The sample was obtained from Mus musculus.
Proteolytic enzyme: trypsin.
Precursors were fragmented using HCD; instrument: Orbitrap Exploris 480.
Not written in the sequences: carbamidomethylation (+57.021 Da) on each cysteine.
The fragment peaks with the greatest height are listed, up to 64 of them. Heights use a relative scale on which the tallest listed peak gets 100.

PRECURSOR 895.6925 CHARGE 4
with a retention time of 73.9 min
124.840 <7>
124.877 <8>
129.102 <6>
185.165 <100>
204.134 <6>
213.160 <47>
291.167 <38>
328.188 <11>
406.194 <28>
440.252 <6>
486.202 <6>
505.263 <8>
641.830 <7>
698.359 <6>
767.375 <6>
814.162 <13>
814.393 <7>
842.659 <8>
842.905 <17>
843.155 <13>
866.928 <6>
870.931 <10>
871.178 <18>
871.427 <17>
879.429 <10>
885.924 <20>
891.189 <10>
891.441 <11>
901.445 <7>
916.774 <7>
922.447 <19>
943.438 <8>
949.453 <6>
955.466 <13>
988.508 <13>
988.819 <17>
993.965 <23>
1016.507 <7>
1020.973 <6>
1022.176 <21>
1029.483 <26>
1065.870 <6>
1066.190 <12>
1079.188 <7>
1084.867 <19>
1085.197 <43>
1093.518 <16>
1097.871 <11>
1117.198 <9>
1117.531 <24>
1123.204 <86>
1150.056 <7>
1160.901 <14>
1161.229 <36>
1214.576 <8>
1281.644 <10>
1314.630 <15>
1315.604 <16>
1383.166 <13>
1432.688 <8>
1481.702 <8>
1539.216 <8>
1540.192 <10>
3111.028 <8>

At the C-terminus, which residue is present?
Lysine, symbol K.

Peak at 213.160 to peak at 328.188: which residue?
Subtraction gives 115.028, which matches the residue mass of aspartate (D) (115.027).

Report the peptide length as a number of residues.
Number of residues: 33.

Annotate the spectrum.
a2 = 185.165 | y31^3 = 1123.204 | b2 = 213.160 | y30^3 13C = 1085.197 | y3 = 291.167 | y32^3 13C = 1161.229 | y4 = 406.194 | y19^2 = 1029.483 | y18^2 = 993.965 | y28^3 = 1022.176 | y16^2 = 885.924 | y30^3 = 1084.867 | y25^3 = 922.447 | y32^4 13C = 871.178 | y32^4 13C2 = 871.427 | y31^4 13C = 842.905 | y20^2 = 1093.518 | y24^2 = 1314.630 | y32^3 = 1160.901 | y26^3 = 955.466 | y25^2 = 1383.166 | y31^4 13C2 = 843.155 | p-NH3^4 = 891.441 | b3 = 328.188 | y8 = 879.429 | y32^4 = 870.931 | b12 = 1281.644 | p-H2O^4 = 891.189 | y31^4 = 842.659 | y5 = 505.263 | y22^2 = 1214.576 | y17^2 = 943.438 | y26^2 = 1432.688 | b27^2 = 1481.702 | y21^2 = 1150.056 | y1-H2O = 129.102 | y19-NH3^2 = 1020.973 | y2 = 204.134 | b7-H2O = 698.359

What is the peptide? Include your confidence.
VLDGMTVVHSIELQATDGHDRPLTDCTIVN[Deamidated]SGK
How sure: 0.99